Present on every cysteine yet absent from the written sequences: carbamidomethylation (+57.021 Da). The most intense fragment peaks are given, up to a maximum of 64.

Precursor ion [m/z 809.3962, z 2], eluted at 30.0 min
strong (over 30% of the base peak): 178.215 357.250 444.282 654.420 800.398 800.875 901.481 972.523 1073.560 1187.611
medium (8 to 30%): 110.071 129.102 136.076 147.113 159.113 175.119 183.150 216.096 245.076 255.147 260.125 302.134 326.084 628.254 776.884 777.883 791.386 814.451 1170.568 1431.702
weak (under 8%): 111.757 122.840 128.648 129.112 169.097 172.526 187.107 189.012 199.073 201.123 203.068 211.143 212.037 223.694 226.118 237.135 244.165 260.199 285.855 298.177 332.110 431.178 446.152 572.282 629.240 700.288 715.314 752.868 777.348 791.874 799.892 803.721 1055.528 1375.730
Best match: VSDENTASCPLSPIK
Certainty: secure
Other possibilities: none found
Theoretical neutral mass: 1616.7716 Da | Matched intensity: 69% | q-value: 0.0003 | Measured neutral mass: 1616.778 Da | Termini: one end was not made by the enzyme
Fragment assignments: y1 at 147.113 | y2 at 260.199 | y3 at 357.250 | y4 at 444.282 | y6 at 654.420 | y7 at 814.451 | y8 at 901.481 | y9 at 972.523 | y10 at 1073.560 | y11 at 1187.611 | b2 at 187.107 | b3 at 302.134 | b4 at 431.178 | y1-H2O at 129.102 | b2-H2O at 169.097 | b6-H2O at 628.254 | b6-NH3 at 629.240 | a2 at 159.113 | precursor-NH3 2+ at 800.875 | int. PL-CO at 183.150 | int. LS at 201.123 | int. SD at 203.068 | int. PL at 211.143 | int. NT at 216.096 | int. DE at 245.076 | int. TAS at 260.125 | int. PLS at 298.177 | int. SDE at 332.110 | int. SDEN at 446.152

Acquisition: Recorded for this sample: run type: standard; material: synthetic tryptic peptide pool. For these measurements the instrument was Orbitrap Fusion ETD and fragmentation was done by HCD. The sample consists of synthetic peptides.